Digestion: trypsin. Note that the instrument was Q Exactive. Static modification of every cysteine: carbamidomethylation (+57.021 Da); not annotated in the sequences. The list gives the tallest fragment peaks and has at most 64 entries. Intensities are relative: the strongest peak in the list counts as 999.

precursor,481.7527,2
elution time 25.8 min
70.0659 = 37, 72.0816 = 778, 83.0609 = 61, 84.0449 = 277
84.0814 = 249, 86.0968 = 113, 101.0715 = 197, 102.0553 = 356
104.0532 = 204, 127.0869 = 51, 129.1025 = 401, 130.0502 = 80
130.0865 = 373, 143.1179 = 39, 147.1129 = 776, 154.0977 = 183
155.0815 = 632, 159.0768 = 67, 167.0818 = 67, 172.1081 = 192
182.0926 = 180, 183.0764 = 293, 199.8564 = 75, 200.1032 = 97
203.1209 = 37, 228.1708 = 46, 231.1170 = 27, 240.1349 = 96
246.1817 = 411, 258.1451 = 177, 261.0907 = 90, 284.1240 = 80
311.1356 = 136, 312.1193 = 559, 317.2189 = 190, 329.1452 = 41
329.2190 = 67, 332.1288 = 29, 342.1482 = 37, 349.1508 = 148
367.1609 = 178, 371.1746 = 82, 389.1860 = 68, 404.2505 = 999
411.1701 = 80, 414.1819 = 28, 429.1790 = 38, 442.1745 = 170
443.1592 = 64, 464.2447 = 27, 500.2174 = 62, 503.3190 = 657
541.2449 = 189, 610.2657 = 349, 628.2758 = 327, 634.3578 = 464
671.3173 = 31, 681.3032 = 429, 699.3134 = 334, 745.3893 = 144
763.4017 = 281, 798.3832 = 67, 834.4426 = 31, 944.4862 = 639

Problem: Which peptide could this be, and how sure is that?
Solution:
* QAEMVSAVK	0.99

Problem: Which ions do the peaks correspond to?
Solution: y1+ = 147.1129; y2+ = 246.1817; y3+ = 317.2189; y4+ = 404.2505; y5+ = 503.3190; y6+ = 634.3578; y7+ = 763.4017; y8+ = 834.4426; b2+ = 200.1032; b3+ = 329.1452; y1-H2O+ = 129.1025; y1-NH3+ = 130.0865; y2-H2O+ = 228.1708; y7-H2O+ = 745.3893; b2-H2O+ = 182.0926; b2-NH3+ = 183.0764; b3-H2O+ = 311.1356; b3-NH3+ = 312.1193; b4-H2O+ = 442.1745; b4-NH3+ = 443.1592; b5-H2O+ = 541.2449; b6-H2O+ = 628.2758; b7-H2O+ = 699.3134; b8-H2O+ = 798.3832; a1+ = 101.0715; a2+ = 172.1081; int. SA = 159.0768; int. MV-CO = 203.1209; int. MV = 231.1170; int. VSA-H2O = 240.1349; int. VSA = 258.1451; int. EM = 261.0907; int. AEM = 332.1288; int. MVSA = 389.1860; imm(V) = 72.0816; imm(E-H2O) = 84.0449; imm(K-NH3) = 84.0814; imm(E) = 102.0553; imm(M) = 104.0532